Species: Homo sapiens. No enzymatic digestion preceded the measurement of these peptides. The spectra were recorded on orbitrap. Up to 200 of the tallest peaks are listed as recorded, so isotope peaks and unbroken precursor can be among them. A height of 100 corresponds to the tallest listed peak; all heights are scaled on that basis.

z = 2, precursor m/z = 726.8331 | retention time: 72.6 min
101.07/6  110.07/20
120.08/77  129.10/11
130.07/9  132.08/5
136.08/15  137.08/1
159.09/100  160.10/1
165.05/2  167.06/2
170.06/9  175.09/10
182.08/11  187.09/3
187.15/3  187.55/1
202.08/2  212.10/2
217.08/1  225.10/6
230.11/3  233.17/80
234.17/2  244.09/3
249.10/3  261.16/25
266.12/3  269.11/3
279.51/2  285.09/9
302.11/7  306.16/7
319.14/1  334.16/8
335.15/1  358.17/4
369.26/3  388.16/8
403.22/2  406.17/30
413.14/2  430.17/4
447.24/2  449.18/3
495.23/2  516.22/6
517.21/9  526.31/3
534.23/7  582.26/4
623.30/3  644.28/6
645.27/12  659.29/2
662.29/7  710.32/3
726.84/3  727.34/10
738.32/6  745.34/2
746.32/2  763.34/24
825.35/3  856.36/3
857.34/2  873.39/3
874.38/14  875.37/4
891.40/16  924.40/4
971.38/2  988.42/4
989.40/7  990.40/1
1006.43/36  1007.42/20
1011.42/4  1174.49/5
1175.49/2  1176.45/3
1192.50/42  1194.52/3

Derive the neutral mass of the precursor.
The expression (m/z − 1.00728) × 2 evaluates to 1451.652 Da.

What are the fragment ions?
182.08 = y1; 269.11 = y2; 406.17 = y3; 534.23 = y4; 662.29 = y5; 763.34 = y6; 891.40 = y7; 1006.43 = y8; 1192.50 = y9; 261.16 = b2; 447.24 = b3; 388.16 = y3-H2O; 516.22 = y4-H2O; 517.21 = y4-NH3; 644.28 = y5-H2O; 645.27 = y5-NH3; 745.34 = y6-H2O; 746.32 = y6-NH3; 873.39 = y7-H2O; 874.38 = y7-NH3; 988.42 = y8-H2O; 989.40 = y8-NH3; 1174.49 = y9-H2O; 233.17 = a2; 726.84 = precursor²⁺; 212.10 = QT-H2O internal; 225.10 = HS internal; 230.11 = QT internal; 244.09 = DQ internal; 266.12 = QH internal; 302.11 = WD internal; 306.16 = FW-CO internal; 334.16 = FW internal; 358.17 = QTQ internal; 430.17 = WDQ internal; 449.18 = FWD internal; 495.23 = TQQH internal; 101.07 = Imm-Q; 110.07 = Imm-H; 120.08 = Imm-F; 136.08 = Imm-Y; 159.09 = Imm-W; 160.10 = Imm-W 13C; 234.17 = a2 13C; 990.40 = y8-NH3 13C; 1175.49 = y9-H2O 13C

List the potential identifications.
LFWDQTQQHSY [99%]

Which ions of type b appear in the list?
b2 and b3.